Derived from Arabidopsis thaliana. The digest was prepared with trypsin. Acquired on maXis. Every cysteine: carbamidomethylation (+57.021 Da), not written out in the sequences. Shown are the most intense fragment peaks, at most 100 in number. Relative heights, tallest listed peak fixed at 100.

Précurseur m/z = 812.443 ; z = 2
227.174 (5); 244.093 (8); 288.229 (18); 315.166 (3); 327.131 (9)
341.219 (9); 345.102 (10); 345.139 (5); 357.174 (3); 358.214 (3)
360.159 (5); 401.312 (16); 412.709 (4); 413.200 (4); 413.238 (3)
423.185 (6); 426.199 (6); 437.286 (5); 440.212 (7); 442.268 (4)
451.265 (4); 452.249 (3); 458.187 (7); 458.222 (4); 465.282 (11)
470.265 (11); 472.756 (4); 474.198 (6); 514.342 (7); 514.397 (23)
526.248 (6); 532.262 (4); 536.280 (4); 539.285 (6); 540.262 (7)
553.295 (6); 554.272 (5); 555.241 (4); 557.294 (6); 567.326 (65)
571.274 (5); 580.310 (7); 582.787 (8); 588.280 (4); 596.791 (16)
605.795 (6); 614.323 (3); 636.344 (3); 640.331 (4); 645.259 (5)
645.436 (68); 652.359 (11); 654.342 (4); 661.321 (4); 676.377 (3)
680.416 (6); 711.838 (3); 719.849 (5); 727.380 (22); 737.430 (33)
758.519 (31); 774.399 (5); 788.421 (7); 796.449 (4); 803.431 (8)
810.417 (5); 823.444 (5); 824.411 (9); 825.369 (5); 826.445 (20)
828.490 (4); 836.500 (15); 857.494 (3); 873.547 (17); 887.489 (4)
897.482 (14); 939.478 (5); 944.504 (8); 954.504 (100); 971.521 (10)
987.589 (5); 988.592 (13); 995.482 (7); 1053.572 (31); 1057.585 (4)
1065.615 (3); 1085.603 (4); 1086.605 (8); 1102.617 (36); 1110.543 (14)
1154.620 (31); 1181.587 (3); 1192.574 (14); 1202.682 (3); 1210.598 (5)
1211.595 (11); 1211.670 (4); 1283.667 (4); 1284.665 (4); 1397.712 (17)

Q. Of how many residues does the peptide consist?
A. The peptide is 14 residues long.

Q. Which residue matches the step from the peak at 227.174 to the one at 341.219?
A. Observed difference: 114.045. Matching residue: asparagine (N). Residue mass: 114.043.

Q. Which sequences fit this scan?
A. ILNETVGAVFEYLR
Reliability: very strong

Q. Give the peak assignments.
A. b2 at 227.174, int. NET-H2O at 327.131, b3 at 341.219, int. NET at 345.139, int. LNE at 357.174, a4 at 442.268, y3 at 451.265, b4-H2O at 452.249, int. LNET at 458.222, b4 at 470.265, b5-H2O at 553.295, y4 at 580.310, b6-H2O at 652.359, y5 at 727.380, p-H2O²⁺ at 803.431, y6 at 826.445, y7 at 897.482, y8 at 954.504, y9 at 1053.572, y10 at 1154.620, y11 at 1283.667, y11 isotope at 1284.665, y12 at 1397.712

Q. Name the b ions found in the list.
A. b2, b3 and b4.

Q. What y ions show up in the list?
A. y3, y4, y5, y6, y7, y8, y9, y10, y11 and y12.

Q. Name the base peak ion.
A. m/z 954.504 represents y8, namely the last 8 residues (GAVFEYLR), charge 1+.